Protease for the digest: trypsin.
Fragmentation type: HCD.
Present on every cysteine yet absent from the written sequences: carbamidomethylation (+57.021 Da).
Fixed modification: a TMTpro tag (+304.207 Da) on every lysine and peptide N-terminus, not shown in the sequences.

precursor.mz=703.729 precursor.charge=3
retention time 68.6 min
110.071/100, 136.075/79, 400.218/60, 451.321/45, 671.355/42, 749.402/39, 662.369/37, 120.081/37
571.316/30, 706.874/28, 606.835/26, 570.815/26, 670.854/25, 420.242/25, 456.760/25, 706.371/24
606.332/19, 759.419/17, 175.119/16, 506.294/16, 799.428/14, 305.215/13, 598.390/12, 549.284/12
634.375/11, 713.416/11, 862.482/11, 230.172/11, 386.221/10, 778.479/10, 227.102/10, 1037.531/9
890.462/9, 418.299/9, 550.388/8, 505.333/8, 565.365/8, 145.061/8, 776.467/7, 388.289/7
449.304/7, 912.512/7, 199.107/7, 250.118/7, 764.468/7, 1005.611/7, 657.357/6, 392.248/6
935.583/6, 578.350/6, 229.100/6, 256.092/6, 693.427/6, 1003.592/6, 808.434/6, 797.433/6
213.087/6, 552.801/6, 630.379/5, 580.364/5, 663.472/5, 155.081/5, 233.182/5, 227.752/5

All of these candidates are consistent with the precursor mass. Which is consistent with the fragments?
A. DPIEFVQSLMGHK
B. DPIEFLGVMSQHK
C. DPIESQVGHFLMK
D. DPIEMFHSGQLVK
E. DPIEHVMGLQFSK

D - DPIEMFHSGQLVK.

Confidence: almost certain, 99%
Peak assignments: 451.321 y1; 550.388 y2; 663.472 y3; 935.583 y6; 420.242 b1; 630.379 b3; 759.419 b4; 890.462 b5; 1037.531 b6; 392.248 a1; 110.071 imm. H; 120.081 imm. F; 305.215 cleaved tag